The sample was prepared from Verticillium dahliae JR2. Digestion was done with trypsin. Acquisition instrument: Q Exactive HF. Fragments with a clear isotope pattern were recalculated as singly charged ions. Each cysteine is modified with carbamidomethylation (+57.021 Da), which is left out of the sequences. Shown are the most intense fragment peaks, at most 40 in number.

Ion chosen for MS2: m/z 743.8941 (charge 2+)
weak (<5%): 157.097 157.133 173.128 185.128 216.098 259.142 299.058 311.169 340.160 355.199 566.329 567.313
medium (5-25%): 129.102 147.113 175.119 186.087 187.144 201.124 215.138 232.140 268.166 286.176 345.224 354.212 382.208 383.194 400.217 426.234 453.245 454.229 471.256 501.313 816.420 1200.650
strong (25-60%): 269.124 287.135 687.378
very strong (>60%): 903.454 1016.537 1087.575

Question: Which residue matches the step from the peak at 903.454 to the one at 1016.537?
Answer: Gap 113.083: leucine or isoleucine (L/I), residue mass 113.084.

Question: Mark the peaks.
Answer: 175.119 y1; 232.140 y2; 345.224 y3; 501.313 y5; 687.378 y7; 816.420 y8; 903.454 y9; 1016.537 y10; 1087.575 y11; 1200.650 y12; 186.087 b2; 287.135 b3; 400.217 b4; 471.256 b5; 269.124 b3-H2O; 382.208 b4-H2O; 383.194 b4-NH3; 453.245 b5-H2O; 454.229 b5-NH3; 566.329 b6-H2O; 567.313 b6-NH3; 259.142 a3; 129.102 int(GV-CO); 157.097 int(GV); 157.133 int(LA-CO); 173.128 int(IS-CO); 185.128 int(LA); 187.144 int(TL-CO); 201.124 int(IS); 215.138 int(TL); 216.098 int(NT); 268.166 int(TLA-H2O); 286.176 int(TLA)

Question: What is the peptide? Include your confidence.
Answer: ANTLAISEGEGVLGR
Estimated confidence: 99%

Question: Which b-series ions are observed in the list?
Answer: b2, b3, b4 and b5.

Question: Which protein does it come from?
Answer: MTHFR SAM-binding regulatory domain-containing protein (BJF96_g5982, A0A366NYS4), residues 396 to 410.

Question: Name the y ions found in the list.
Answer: y1, y2, y3, y5, y7, y8, y9, y10, y11 and y12.

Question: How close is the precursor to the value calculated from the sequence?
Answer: Calculated m/z 743.8966 implies an error of -3.4 ppm.